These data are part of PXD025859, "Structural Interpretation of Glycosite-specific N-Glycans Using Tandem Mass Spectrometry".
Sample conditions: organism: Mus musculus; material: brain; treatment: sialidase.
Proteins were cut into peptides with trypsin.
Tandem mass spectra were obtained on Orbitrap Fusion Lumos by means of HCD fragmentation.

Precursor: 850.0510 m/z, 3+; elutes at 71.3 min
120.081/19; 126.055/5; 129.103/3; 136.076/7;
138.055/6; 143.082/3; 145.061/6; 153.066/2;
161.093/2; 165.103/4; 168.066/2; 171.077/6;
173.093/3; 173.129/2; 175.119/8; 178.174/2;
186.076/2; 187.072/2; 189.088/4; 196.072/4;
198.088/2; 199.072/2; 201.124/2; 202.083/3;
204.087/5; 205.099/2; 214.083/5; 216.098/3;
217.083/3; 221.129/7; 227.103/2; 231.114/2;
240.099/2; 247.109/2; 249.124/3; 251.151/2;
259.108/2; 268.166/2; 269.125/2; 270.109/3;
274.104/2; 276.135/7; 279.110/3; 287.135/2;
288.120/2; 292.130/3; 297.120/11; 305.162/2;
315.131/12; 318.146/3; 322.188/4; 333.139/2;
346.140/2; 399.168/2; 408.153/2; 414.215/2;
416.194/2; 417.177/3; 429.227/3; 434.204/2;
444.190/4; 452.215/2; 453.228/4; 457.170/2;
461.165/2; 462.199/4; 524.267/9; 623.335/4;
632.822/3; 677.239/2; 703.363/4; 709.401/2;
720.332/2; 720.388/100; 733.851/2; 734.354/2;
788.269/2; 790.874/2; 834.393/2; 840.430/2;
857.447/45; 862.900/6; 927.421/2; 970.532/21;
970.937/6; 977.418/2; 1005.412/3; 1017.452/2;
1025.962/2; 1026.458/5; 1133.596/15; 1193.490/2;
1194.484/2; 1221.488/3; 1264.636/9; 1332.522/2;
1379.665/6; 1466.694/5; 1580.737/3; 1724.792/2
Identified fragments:
720.388 → y6
857.447 → y7
970.532 → y8
120.081 → F immonium
1133.596 → y9
315.131 → b4-H2O
524.267 → y4
1264.636 → y10
175.119 → y1
276.135 → int. FQ
221.129 → int. TF-CO
136.076 → Y immonium
862.900 → y15++
970.937 → y17++
1379.665 → y11
171.077 → int. ST-H2O
145.061 → b2
1466.694 → y12
214.083 → b3-H2O
1026.458 → y18-NH3++
453.228 → y3
623.335 → y5
322.188 → y2
462.199 → b5-H2O
189.088 → int. ST
703.363 → y6-NH3
217.083 → int. SE
429.227 → y7++
249.124 → int. TF
202.083 → int. SN
632.822 → y10++
1580.737 → y13
216.098 → int. QS
834.393 → y14++
1025.962 → y18-H2O++
268.166 → int. PVA
1724.792 → y15
927.421 → y16++
199.072 → int. SE-H2O
790.874 → y13++
187.072 → int. EG
198.088 → int. QS-H2O
274.104 → int. SEG
333.139 → b4
251.151 → int. LH
231.114 → int. TF-H2O
734.354 → y12++ isotope
414.215 → int. YLH
733.851 → y12++
161.093 → int. ST-CO
346.140 → int. GSNS
305.162 → y2-NH3
Possible sequences:
  GSSTFQSEGSNSDMYLHPVAMFR (0.99)
Mods: none | Chemical formula: C109H162N30O37S2 | Precursor error: +6.0 ppm | Matched intensity: 74% | Cleavages seen: 19 of 22 | Source protein: Glutamine synthetase (Glul, P15105) | Position in protein: 64-86 | Protein's organism: Mus musculus | Measured neutral mass: 2547.131 Da | Termini: one end was not made by the enzyme